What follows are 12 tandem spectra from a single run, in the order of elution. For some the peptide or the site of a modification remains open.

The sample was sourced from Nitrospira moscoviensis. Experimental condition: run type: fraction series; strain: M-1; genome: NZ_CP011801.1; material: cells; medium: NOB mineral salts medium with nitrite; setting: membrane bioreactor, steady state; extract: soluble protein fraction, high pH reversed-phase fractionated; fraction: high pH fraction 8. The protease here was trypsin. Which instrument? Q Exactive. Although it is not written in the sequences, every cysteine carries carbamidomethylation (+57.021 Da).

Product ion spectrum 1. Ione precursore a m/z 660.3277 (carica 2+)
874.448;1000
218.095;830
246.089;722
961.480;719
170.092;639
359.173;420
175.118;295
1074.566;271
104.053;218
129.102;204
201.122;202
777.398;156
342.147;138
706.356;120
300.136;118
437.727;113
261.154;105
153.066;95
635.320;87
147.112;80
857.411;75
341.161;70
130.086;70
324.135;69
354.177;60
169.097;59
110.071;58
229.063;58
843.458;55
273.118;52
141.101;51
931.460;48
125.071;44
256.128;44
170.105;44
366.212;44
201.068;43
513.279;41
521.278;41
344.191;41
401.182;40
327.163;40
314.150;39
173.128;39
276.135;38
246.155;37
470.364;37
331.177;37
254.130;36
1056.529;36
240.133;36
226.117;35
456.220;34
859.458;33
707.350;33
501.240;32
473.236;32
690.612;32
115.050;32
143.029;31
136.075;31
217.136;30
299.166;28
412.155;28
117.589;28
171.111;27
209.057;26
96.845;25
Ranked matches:
#1 NMLSPAANFQAR (almost certain)
Modifications: none; Monoisotopic mass: 1318.6452 Da; Error: -3.3 ppm; Intensity explained: 70%; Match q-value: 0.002; Taxon: Nitrospira moscoviensis; Observed mass: 1318.641 Da
What each peak is:
ion	m/z
y8	874.448
a2	218.095
b2	246.089
y9	961.480
b3	359.173
y1	175.118
y10	1074.566
immonium M	104.053
LS internal	201.122
y7	777.398
b3-NH3	342.147
y6	706.356
y8 2+	437.727
y5	635.320
b3-H2O	341.161
PAAN internal	354.177
PA internal	169.097
b2-NH3	229.063
PA-CO internal	141.101
SPA internal	256.128
y4	521.278
SPAA internal	327.163
LS-CO internal	173.128
FQ internal	276.135
y2	246.155
a3	331.177
PAA internal	240.133
PAANF internal	501.240

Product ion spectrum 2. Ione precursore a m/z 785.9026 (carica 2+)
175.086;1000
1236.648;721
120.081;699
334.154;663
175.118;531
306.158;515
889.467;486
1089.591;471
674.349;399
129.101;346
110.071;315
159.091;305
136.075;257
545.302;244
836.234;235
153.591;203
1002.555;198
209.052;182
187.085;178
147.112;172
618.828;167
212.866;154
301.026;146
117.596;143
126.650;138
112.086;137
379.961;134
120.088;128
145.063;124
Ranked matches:
#1 FWFSISKEEQLR with an M+1 precursor (almost certain)
Modifications: none; Monoisotopic mass: 1568.7987 Da; Intensity explained: 59%; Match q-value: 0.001; Taxon: Nitrospira moscoviensis; Observed mass: 1569.791 Da (M+1 peak)
What each peak is:
ion	m/z
y10	1236.648
immonium F	120.081
b2	334.154
y1	175.118
a2	306.158
y7	889.467
y9	1089.591
y5	674.349
immonium W	159.091
y4	545.302
y8	1002.555
y10 2+	618.828
immonium R-NH3	112.086

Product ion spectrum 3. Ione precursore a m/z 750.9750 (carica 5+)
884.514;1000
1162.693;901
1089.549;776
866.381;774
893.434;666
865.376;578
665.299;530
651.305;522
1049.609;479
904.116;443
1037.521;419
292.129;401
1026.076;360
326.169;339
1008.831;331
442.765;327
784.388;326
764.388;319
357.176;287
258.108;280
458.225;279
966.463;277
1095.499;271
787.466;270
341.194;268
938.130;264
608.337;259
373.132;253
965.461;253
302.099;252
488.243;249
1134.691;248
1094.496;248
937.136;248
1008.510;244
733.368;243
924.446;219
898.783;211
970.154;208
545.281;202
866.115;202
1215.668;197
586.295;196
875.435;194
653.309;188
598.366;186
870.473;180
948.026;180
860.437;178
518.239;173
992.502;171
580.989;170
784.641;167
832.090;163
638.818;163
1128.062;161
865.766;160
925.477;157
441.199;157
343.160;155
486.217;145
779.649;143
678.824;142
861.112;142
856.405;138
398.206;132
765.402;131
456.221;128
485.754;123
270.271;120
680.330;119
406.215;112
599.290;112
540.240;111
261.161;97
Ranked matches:
#1 AGEDLLQDVVDTGGEERPEPRPPVVTIMGHVDHGK with an M+1 precursor (highly likely)
Modifications: none; Monoisotopic mass: 3748.8479 Da; Intensity explained: 17%; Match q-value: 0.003; Taxon: Nitrospira moscoviensis; Observed mass: 3749.839 Da (M+1 peak)
What each peak is:
ion	m/z
y25 3+	904.116
b3	258.108
a5	458.225
y3	341.194
b4	373.132
y9-H2O 2+	488.243
y26 3+	937.136
y28 3+	1008.510
b9-NH3	924.446
y27 3+	970.154
y16 2+	870.473
y23 3+	832.090
y24 3+	865.766
b5	486.217
y4	456.221

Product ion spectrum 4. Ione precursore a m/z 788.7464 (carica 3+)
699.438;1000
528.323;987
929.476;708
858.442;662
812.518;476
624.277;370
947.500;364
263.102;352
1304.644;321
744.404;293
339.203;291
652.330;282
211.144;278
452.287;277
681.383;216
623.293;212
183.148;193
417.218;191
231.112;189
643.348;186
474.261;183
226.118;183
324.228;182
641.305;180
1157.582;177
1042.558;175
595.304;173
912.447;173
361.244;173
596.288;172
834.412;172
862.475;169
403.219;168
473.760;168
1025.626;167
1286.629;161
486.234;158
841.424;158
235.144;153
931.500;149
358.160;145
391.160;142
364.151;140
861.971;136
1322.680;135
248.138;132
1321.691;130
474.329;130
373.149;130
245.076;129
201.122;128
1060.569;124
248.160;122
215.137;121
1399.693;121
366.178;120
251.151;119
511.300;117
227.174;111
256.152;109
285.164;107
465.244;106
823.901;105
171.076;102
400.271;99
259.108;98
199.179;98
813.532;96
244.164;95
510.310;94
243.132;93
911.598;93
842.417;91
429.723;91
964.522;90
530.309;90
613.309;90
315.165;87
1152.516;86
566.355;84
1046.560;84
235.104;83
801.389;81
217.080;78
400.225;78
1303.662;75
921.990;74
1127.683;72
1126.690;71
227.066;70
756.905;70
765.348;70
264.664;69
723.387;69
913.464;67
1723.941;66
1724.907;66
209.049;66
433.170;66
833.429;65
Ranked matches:
#1 QFDLHPLLLEDIANTDQRPK with an M+1 precursor (almost certain)
Modifications: none; Monoisotopic mass: 2362.2281 Da; Intensity explained: 66%; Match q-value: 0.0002; Taxon: Nitrospira moscoviensis; Observed mass: 2363.217 Da (M+1 peak)
What each peak is:
ion	m/z
y4	528.323
y8	929.476
y7	858.442
b5-NH3	624.277
b8-NH3	947.500
FD internal	263.102
b11-NH3	1304.644
y6	744.404
b11-H2O 2+	652.330
PL internal	211.144
PLLLED internal	681.383
b5-H2O	623.293
PL-CO internal	183.148
b7-H2O 2+	417.218
y5	643.348
b8-NH3 2+	474.261
PLL internal	324.228
b5	641.305
y10	1157.582
y9	1042.558
y8-NH3	912.447
b7-NH3	834.412
y15 2+ iso1	862.475
b8-H2O 2+	473.760
y11	1286.629
b4-H2O	486.234
y7-NH3	841.424
LED internal	358.160
b3	391.160
y15 2+	861.971
a2	248.138
b11	1321.691
b3-H2O	373.149
ED internal	245.076
b9-NH3	1060.569
LE-CO internal	215.137
y12	1399.693
DLH internal	366.178
LH internal	251.151
y4-NH3	511.300
LL internal	227.174
y4-NH3 2+	256.152
QR internal	285.164
y8 2+	465.244
y3	400.271
b2-NH3	259.108
LL-CO internal	199.179
y2	244.164
y4-H2O	510.310
LE internal	243.132
y7 2+	429.723
b8	964.522
b9-H2O 2+	530.309
a5	613.309
PLLLE internal	566.355
TD internal	217.080
b11-H2O	1303.662
y16-NH3 2+	921.990
ED-H2O internal	227.066
y13 2+	756.905
y4 2+	264.664
b7-H2O	833.429

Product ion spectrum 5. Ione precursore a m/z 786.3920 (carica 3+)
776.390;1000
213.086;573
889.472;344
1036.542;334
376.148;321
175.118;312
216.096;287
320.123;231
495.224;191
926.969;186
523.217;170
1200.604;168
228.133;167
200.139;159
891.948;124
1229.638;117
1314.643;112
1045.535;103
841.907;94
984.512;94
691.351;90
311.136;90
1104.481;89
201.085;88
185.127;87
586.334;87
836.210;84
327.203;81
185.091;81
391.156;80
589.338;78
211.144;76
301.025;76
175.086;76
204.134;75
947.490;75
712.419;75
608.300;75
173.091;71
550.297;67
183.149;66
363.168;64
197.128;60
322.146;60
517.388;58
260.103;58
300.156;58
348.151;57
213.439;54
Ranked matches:
#1 GDFAIAVWDGREEALHVVTDR with an M+1 precursor (highly likely)
Modifications: none; Monoisotopic mass: 2355.1608 Da; Intensity explained: 15%; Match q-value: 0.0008; Taxon: Nitrospira moscoviensis; Observed mass: 2356.154 Da (M+1 peak)
What each peak is:
ion	m/z
y1	175.118
b3	320.123
y16 2+	926.969
y14 2+	841.907
y12 2+	691.351
b4	391.156
y5	589.338

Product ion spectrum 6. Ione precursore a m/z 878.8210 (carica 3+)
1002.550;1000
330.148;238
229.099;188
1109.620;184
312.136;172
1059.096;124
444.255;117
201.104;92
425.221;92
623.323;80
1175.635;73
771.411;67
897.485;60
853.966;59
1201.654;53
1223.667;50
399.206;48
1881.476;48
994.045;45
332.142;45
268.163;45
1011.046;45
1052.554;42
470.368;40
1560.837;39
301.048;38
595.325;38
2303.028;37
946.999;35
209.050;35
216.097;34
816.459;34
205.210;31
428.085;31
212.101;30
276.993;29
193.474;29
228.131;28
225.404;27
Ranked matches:
#1 VAPM[Oxidation]TLPLSGQVITRPVWPEPTAR with an M+2 precursor (highly likely)
Modifications: oxidation on M4; Monoisotopic mass: 2631.4207 Da; Intensity explained: 49%; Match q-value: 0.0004; Taxon: Nitrospira moscoviensis; Observed mass: 2633.441 Da (M+2 peak)
What each peak is:
ion	m/z
y18 2+	1002.550
y20 2+	1109.620
y19 2+	1059.096
y4	444.255
y16 2+	897.485
y15 2+	853.966
y18-NH3 2+	994.045
b3	268.163
y9	1052.554
y14-H2O 2+	816.459

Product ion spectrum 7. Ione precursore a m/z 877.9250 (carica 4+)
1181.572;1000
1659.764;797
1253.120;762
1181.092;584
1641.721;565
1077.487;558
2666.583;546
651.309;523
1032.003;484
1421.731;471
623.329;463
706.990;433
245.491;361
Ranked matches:
#1 VQASTMSDALAAGPPAEHLPMLHSGSWINQDFK with an M+2 precursor (about even)
Observed mass: 3507.671 Da (M+2 peak)
What each peak is:
ion	m/z
y10	1181.572
y14	1659.764
y21 2+	1181.092
y9-NH3	1077.487
y5	651.309

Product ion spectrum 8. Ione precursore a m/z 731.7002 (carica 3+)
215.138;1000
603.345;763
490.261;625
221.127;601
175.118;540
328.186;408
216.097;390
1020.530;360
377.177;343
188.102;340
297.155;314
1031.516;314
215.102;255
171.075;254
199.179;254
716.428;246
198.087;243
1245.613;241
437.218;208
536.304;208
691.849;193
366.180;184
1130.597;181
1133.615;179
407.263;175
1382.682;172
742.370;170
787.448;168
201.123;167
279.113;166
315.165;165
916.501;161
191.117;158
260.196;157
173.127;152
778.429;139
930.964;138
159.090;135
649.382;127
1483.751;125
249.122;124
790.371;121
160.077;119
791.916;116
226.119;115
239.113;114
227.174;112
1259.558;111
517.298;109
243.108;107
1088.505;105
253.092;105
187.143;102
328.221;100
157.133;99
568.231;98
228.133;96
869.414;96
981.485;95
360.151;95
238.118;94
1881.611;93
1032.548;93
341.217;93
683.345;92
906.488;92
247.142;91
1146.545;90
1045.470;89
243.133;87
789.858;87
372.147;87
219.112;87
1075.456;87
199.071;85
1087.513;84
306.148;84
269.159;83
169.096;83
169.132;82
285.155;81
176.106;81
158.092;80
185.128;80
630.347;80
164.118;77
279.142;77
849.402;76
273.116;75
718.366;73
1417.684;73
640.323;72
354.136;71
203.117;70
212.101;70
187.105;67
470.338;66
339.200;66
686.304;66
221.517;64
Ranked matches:
#1 NTVFM[Oxidation]VTHDVDEAILLSDR with an M+2 precursor (highly likely)
Modifications: oxidation on M5; Monoisotopic mass: 2190.0627 Da; Intensity explained: 32%; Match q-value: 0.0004; Taxon: Nitrospira moscoviensis; Observed mass: 2192.079 Da (M+2 peak)
What each peak is:
ion	m/z
y5	603.345
y4	490.261
y1	175.118
b2	216.097
y3	377.177
a2	188.102
b3-H2O	297.155
y6	716.428
b2-H2O	198.087
y12 2+	691.849
y10	1130.597
y12	1382.682
y13 2+	742.370
b3	315.165
y8	916.501
y13	1483.751
y3-NH3	360.151
b2-NH3	199.071
y1-NH3	158.092
y2-NH3	273.116

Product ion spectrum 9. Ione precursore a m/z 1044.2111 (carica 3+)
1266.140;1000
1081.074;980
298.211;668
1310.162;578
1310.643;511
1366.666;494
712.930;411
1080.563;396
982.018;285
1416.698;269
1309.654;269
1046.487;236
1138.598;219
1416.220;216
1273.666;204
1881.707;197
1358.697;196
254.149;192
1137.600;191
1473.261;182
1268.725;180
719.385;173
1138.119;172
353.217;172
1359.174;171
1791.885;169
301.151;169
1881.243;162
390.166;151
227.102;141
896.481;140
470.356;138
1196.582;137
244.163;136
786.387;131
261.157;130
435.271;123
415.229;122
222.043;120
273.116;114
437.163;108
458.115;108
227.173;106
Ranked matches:
#1 AIIVNSPCNPTGAMYDRPTLEAIATLALR with an M+2 precursor (highly likely)
Modifications: only the fixed ones; Monoisotopic mass: 3127.6158 Da; Intensity explained: 40%; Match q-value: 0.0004; Taxon: Nitrospira moscoviensis; Observed mass: 3129.611 Da (M+2 peak)
What each peak is:
ion	m/z
y23 2+	1266.140
b3	298.211
y24 2+ iso1	1310.162
y25 2+	1366.666
y13 2+	712.930
y20 2+	1080.563
y24 2+	1309.654
y26 2+	1416.220
y21 2+	1137.600
VNS internal	301.151

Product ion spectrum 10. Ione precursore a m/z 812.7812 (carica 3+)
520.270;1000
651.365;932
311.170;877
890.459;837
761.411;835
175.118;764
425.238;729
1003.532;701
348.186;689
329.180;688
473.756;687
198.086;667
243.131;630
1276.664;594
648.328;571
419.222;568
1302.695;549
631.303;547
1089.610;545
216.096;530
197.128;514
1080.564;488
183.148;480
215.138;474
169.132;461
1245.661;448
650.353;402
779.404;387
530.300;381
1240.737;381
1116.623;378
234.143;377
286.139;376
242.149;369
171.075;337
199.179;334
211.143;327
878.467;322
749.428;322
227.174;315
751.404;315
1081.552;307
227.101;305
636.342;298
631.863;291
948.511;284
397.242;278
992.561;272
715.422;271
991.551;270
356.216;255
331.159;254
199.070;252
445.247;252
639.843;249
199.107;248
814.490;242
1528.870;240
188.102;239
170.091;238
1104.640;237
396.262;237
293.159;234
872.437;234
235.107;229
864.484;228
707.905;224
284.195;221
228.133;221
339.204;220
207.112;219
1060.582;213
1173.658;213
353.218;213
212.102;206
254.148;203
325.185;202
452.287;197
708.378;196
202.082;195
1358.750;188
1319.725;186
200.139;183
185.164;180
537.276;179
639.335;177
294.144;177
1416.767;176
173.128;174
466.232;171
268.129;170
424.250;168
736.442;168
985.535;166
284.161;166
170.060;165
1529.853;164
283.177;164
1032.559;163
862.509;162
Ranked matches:
#1 QSIIVATGHGLLEILEIQTANSK with an M+1 precursor (highly likely)
Modifications: none; Monoisotopic mass: 2434.3431 Da; Intensity explained: 53%; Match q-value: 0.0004; Taxon: Nitrospira moscoviensis; Observed mass: 2435.322 Da (M+1 peak)
What each peak is:
ion	m/z
y5	520.270
b13-H2O 2+	651.365
b3-H2O	311.170
y8	890.459
y7	761.411
b4-NH3	425.238
y9	1003.532
y3	348.186
b3	329.180
b10-H2O 2+	473.756
b2-H2O	198.086
LE internal	243.131
y6	648.328
y4	419.222
b13-NH3	1302.695
y6-NH3	631.303
b2	216.096
LE-CO internal	215.138
y11	1245.661
b11-H2O 2+	530.300
y10	1116.623
y2	234.143
IQ internal	242.149
II-CO internal	199.179
II internal	227.174
LLE internal	356.216
y3-NH3	331.159
b2-NH3	199.070
b9-H2O 2+	445.247
a2	188.102
y8-H2O	872.437
b14-H2O 2+	707.905
IVA internal	284.195
b11-NH3	1060.582
b12-NH3	1173.658
NS internal	202.082
y12	1358.750
b13	1319.725
b4-H2O	424.250
y9-H2O	985.535

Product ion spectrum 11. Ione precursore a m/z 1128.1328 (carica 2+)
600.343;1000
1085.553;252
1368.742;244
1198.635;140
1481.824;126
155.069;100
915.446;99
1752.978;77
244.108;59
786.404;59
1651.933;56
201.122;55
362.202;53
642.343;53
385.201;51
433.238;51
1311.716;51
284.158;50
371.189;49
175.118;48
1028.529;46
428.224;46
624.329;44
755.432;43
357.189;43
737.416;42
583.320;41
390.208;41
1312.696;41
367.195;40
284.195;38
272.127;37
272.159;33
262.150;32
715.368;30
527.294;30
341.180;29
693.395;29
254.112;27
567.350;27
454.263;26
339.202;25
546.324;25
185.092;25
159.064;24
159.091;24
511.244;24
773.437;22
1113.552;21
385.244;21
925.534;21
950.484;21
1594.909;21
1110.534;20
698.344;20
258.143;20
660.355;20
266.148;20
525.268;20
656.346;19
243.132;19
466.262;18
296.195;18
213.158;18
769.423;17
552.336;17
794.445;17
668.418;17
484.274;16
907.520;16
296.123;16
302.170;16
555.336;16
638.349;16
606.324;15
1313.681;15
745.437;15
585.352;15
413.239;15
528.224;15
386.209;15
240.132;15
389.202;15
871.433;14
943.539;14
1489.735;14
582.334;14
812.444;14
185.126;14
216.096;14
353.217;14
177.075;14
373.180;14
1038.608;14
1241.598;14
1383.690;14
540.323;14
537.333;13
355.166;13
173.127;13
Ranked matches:
#1 ISTTVTGLLGLLGIEADPIQSR with an M+1 precursor (almost certain)
Modifications: none; Monoisotopic mass: 2253.2580 Da; Intensity explained: 68%; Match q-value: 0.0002; Taxon: Nitrospira moscoviensis; Observed mass: 2254.251 Da (M+1 peak)
What each peak is:
ion	m/z
y5	600.343
y10	1085.553
y13	1368.742
y11	1198.635
y14	1481.824
y8	915.446
y17	1752.978
y7	786.404
y16	1651.933
b2	201.122
b7-H2O	642.343
y12	1311.716
b3-H2O	284.158
GIEA internal	371.189
y1	175.118
y9	1028.529
b8-H2O	755.432
y5-NH3	583.320
y3	390.208
GLL internal	284.195
TGL internal	272.159
y2	262.150
y6	715.368
PIQ internal	339.202
b8	773.437
TGLL internal	385.244
b10-H2O	925.534
y15	1594.909
y6-NH3	698.344
VTG internal	258.143
b7	660.355
IE internal	243.132
b5-H2O	484.274
b3	302.170
a8	745.437
LGIE internal	413.239
VTG-H2O internal	240.132
STTV internal	389.202
b10	943.539
y5-H2O	582.334
QS internal	216.096
y3-NH3	373.180
b11-H2O	1038.608
a2	173.127

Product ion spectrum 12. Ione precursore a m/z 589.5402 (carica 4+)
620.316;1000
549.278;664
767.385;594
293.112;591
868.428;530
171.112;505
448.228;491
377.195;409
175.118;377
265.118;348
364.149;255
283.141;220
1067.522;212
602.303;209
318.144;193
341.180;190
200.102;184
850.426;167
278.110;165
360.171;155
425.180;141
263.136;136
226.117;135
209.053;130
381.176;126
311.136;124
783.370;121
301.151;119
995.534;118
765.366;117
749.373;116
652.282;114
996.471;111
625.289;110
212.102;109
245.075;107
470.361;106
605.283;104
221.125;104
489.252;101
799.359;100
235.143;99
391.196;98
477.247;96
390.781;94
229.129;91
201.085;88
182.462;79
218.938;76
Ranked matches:
#1 AVTSFYNLVYEAQTFATAMAR with an M+1 precursor (almost certain)
Modifications: none; Monoisotopic mass: 2353.1413 Da; Intensity explained: 80%; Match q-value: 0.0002; Taxon: Nitrospira moscoviensis; Observed mass: 2354.132 Da (M+1 peak)
What each peak is:
ion	m/z
y6	620.316
y5	549.278
y7	767.385
YE internal	293.112
y8	868.428
b2	171.112
y4	448.228
y3	377.195
y1	175.118
YE-CO internal	265.118
YEA internal	364.149
FY-CO internal	283.141
y10	1067.522
y6-H2O	602.303
b4-H2O	341.180
AQ internal	200.102
y8-H2O	850.426
YN internal	278.110
y3-NH3	360.171
FYN internal	425.180
VY internal	263.136
FY internal	311.136
b7	783.370
AQT internal	301.151
b7-H2O	765.366
y7-H2O	749.373
VY-CO internal	235.143
YNL internal	391.196
y2-NH3	229.129
EA internal	201.085